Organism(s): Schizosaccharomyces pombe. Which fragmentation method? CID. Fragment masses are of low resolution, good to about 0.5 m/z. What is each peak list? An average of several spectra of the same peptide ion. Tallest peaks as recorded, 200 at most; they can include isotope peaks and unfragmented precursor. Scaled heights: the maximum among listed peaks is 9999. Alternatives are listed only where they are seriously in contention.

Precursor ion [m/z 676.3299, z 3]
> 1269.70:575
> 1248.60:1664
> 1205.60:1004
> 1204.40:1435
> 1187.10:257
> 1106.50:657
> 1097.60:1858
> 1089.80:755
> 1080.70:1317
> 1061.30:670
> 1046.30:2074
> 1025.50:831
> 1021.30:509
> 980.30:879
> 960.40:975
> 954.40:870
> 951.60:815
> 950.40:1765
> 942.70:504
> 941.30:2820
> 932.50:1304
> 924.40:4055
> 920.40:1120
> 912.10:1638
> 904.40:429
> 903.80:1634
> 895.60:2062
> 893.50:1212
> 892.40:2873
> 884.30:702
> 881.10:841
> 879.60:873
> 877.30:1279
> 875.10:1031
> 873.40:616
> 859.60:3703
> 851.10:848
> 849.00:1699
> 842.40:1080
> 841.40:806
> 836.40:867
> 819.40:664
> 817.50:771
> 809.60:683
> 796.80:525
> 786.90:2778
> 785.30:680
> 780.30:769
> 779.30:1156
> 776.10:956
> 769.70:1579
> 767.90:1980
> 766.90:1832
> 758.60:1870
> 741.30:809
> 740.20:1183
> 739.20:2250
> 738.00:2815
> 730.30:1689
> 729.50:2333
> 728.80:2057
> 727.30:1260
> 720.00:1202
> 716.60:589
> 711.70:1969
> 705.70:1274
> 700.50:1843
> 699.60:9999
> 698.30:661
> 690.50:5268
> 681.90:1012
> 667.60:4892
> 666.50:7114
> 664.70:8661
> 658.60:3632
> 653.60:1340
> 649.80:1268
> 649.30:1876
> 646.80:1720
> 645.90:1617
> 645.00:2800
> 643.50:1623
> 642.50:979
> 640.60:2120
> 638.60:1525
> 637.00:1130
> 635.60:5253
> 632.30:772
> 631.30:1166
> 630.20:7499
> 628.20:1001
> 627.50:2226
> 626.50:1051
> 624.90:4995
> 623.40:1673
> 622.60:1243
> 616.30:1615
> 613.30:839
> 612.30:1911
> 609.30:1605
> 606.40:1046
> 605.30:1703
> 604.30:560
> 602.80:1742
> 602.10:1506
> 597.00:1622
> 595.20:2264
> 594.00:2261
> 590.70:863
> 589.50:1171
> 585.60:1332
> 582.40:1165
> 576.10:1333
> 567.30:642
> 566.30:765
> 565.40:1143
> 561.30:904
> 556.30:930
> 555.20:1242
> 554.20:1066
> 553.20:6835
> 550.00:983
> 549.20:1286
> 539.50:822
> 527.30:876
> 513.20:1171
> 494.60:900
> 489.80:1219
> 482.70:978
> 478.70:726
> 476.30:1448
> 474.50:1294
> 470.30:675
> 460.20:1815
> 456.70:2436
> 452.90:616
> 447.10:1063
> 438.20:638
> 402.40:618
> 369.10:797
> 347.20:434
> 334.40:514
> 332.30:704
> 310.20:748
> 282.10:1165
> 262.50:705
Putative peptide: TTQEGIQTAM[Oxidation]NGLLDQYK (98%)
Modifications: oxidation on M10; Formula: C85H139N23O32S; Calculated mass: 2025.9677 Da; Intensity explained: 31%; Taxon: Schizosaccharomyces pombe
Peak identities: y2 (310.20) | y3 (438.20) | b4 (460.20) | b10^2 (539.50) | y4 (553.20) | y4 M+1 (554.20) | b6-H2O (612.30) | b6-H2O M+1 (613.30) | b12^2 (624.90) | b6 (630.20) | b6 M+1 (631.30) | y11^2 (635.60) | y5 (666.50) | y12-H2O^2 (690.50) | y12^2 (699.60) | b14^2 (738.00) | y6 (779.30) | y7-NH3 (819.40) | y7 (836.40) | b8-H2O (841.40) | y15^2 (849.00) | b16^2 or b8 (859.60) | y8 (950.40) | y8 M+1 (951.60) | y9 (1097.60) | b12 (1248.60) | y11 (1269.70)